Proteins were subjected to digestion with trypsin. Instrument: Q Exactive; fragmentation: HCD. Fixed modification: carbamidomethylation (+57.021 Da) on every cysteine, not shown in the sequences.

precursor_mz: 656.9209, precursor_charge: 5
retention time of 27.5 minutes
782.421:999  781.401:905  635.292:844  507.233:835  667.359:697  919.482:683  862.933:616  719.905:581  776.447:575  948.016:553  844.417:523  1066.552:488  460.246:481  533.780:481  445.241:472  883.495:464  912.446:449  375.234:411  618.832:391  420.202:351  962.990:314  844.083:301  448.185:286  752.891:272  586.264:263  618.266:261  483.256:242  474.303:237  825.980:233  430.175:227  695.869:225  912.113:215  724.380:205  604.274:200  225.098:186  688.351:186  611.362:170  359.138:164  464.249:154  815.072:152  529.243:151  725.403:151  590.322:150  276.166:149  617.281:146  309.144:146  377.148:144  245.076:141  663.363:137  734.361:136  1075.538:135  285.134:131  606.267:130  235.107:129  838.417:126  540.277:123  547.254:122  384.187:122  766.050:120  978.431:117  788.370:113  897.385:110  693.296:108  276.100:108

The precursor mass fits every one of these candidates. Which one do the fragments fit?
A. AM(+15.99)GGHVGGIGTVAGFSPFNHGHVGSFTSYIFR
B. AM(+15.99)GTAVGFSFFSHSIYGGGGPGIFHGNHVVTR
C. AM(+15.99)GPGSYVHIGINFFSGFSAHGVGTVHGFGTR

Best fit: B
How many b and y ions match? 2 for A, 31 for B and 3 for C.

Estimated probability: 99%
Interpreted peaks: 276.166 (y2+); 375.234 (y3+); 474.303 (y4+); 611.362 (y5+); 725.403 (y6+); 782.421 (y7+); 919.482 (y8+); 460.246 (y8++); 1066.552 (y9+); 533.780 (y9++); 590.322 (y10++); 618.832 (y11++); 667.359 (y12++); 445.241 (y12+++); 695.869 (y13++); 464.249 (y13+++); 724.380 (y14++); 483.256 (y14+++); 752.891 (y15++); 781.401 (y16++); 862.933 (y17++); 962.990 (y19++); 766.050 (y22+++); 815.072 (y23+++); 844.083 (y24+++); 912.113 (y26+++); 276.100 (b3+); 377.148 (b4+); 448.185 (b5+); 547.254 (b6+); 604.274 (b7+); 359.138 (b4-H2O+); 384.187 (b5-CH4SO+); 430.175 (b5-H2O+); 529.243 (b6-H2O+); 540.277 (b7-CH4SO+); 586.264 (b7-H2O+); 225.098 (internal SH); 235.107 (internal FS); 285.134 (internal FH); 844.417 (y24+++ isotope); 912.446 (y26+++ isotope)
Probable second peptide in the scan: LKQELDKHGIYLIVDEVQSGMGR, charge 4, m/z 657.85; its peaks: 420.202 (y4+); 507.233 (y5+); 635.292 (y6+); 734.361 (y7+); 978.431 (y9+)